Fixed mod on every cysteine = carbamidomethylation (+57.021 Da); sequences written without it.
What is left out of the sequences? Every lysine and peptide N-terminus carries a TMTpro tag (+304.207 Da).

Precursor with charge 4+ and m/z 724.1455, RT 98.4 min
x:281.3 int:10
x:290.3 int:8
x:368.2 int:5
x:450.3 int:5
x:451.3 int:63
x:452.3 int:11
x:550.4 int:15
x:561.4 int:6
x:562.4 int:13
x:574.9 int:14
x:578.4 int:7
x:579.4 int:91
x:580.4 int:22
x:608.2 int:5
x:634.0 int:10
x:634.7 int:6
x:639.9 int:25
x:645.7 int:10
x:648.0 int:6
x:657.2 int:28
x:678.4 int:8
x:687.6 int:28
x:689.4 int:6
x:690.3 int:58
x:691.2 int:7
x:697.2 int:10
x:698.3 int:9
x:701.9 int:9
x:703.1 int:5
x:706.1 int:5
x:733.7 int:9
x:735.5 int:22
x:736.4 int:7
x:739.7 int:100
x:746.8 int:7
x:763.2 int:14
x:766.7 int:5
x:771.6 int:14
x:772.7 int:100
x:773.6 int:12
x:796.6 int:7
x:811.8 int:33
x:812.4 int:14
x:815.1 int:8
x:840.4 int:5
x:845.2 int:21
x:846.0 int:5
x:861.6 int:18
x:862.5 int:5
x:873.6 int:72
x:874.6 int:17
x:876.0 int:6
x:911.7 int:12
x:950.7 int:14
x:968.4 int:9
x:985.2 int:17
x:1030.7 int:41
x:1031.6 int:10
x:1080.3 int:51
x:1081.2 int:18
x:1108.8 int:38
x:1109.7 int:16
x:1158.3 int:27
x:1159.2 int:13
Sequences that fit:
1. ILSVLGECLDHFGPGCVGVQK	90%
Elemental formula: C116[13C]14H211N29[15N]4O36S2
Error: +1.4 ppm
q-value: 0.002
Protein: Poly(A) RNA polymerase, mitochondrial (MTPAP, Q9NVV4)
Organism: Homo sapiens
Annotated peaks:
x:281.3 int:10 annotation:n/a
x:290.3 int:8 annotation:y2^2
x:368.2 int:5 annotation:y4^2
x:450.3 int:5 annotation:n/a
x:451.3 int:63 annotation:y1
x:452.3 int:11 annotation:y1+i
x:550.4 int:15 annotation:n/a
x:561.4 int:6 annotation:y2-H2O
x:562.4 int:13 annotation:y2-NH3
x:574.9 int:14 annotation:y8^2
x:578.4 int:7 annotation:n/a
x:579.4 int:91 annotation:y2
x:580.4 int:22 annotation:y2+i
x:608.2 int:5 annotation:n/a
x:634.0 int:10 annotation:n/a
x:634.7 int:6 annotation:n/a
x:639.9 int:25 annotation:n/a
x:645.7 int:10 annotation:n/a
x:648.0 int:6 annotation:n/a
x:657.2 int:28 annotation:n/a
x:678.4 int:8 annotation:y3
x:687.6 int:28 annotation:n/a
x:689.4 int:6 annotation:n/a
x:690.3 int:58 annotation:n/a
x:691.2 int:7 annotation:n/a
x:697.2 int:10 annotation:n/a
x:698.3 int:9 annotation:n/a
x:701.9 int:9 annotation:n/a
x:703.1 int:5 annotation:n/a
x:706.1 int:5 annotation:n/a
x:733.7 int:9 annotation:n/a
x:735.5 int:22 annotation:y4
x:736.4 int:7 annotation:y4+i
x:739.7 int:100 annotation:n/a
x:746.8 int:7 annotation:n/a
x:763.2 int:14 annotation:n/a
x:766.7 int:5 annotation:n/a
x:771.6 int:14 annotation:b11^2
x:772.7 int:100 annotation:n/a
x:773.6 int:12 annotation:n/a
x:796.6 int:7 annotation:n/a
x:811.8 int:33 annotation:n/a
x:812.4 int:14 annotation:n/a
x:815.1 int:8 annotation:n/a
x:840.4 int:5 annotation:n/a
x:845.2 int:21 annotation:b12^2
x:846.0 int:5 annotation:n/a
x:861.6 int:18 annotation:n/a
x:862.5 int:5 annotation:n/a
x:873.6 int:72 annotation:b13^2
x:874.6 int:17 annotation:n/a
x:876.0 int:6 annotation:n/a
x:911.7 int:12 annotation:n/a
x:950.7 int:14 annotation:b15^2
x:968.4 int:9 annotation:n/a
x:985.2 int:17 annotation:n/a
x:1030.7 int:41 annotation:b16^2
x:1031.6 int:10 annotation:n/a
x:1080.3 int:51 annotation:b17^2
x:1081.2 int:18 annotation:n/a
x:1108.8 int:38 annotation:b18^2
x:1109.7 int:16 annotation:n/a
x:1158.3 int:27 annotation:b19^2
x:1159.2 int:13 annotation:n/a

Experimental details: The sample was sourced from Homo sapiens. Recorded for this sample: material: retina (macular punch inferior to fovea); mixed in multiplex: post-mortem interval 12 h and 18 h, 7 donors; fraction: high pH fraction 35% acetonitrile. Digested with trypsin. Instrument and fragmentation method: Orbitrap Eclipse, CID. Low-resolution MS/MS; allow 0.5 m/z on fragment masses.